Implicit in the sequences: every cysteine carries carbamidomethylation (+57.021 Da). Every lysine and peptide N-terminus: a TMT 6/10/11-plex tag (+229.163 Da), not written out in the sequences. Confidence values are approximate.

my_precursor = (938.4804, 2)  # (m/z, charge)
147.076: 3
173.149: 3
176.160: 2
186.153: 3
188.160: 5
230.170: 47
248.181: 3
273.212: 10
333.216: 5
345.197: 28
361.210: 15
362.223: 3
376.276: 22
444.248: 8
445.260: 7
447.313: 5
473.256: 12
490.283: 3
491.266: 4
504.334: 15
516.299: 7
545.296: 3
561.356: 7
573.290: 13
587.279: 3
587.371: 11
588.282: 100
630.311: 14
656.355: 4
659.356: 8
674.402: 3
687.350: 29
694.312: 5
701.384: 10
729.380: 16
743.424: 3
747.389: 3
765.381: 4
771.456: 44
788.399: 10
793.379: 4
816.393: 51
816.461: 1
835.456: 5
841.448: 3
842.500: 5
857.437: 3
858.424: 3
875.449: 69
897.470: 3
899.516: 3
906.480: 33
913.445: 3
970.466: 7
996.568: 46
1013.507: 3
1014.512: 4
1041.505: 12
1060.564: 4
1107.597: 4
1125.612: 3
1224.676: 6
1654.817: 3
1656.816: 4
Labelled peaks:
376.276,y1 +K
447.313,y2 +A
504.334,y3 +G
835.456,y6 +PSM[+15.9949]
1060.564,y9 +PGA
345.197,b1 +D
473.256,b2 +Q
588.282,b3 +D
687.350,b4 +V
816.393,b5 +E
913.445,b6 +P
970.466,b7 +G
1041.505,b8 +A
587.371,y4-CH4SO
674.402,y5-CH4SO
771.456,y6-CH4SO
899.516,y8-CH4SO
996.568,y9-CH4SO
1125.612,y10-CH4SO
1224.676,y11-CH4SO
445.260,a2
659.356,a4
788.399,a5
1013.507,a8
906.480,precursor-CH4SO++
230.170,cleaved tag
1014.512,a8 M+1
Best candidate: DQDVEPGAPSM[+15.9949]GAK (prob. 0.99)
PTMs: oxidation on M11 | Chemical formula: C73[13C]8H132N18[15N]2O28S | Precursor mass error: +0.7 ppm | Intensity explained: 67% | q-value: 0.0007 | Species: Mus musculus | Precursor neutral mass: 1874.946 Da | Order not shown by the fragments: P9-M11

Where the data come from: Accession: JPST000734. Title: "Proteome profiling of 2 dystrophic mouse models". Taxon: Mus musculus. Recorded for this sample: strain: C57BL/6 background; material: tibialis anterior muscle; health: mixed: healthy and Duchenne muscular dystrophy models; time: 16 weeks of age; multiplexed genotypes: wild type, mdx, mdx52 (3 mice each); fraction: IEF fraction 16. Cleaved with trypsin. The measurements used Q Exactive as the mass spectrometer and HCD for fragmentation.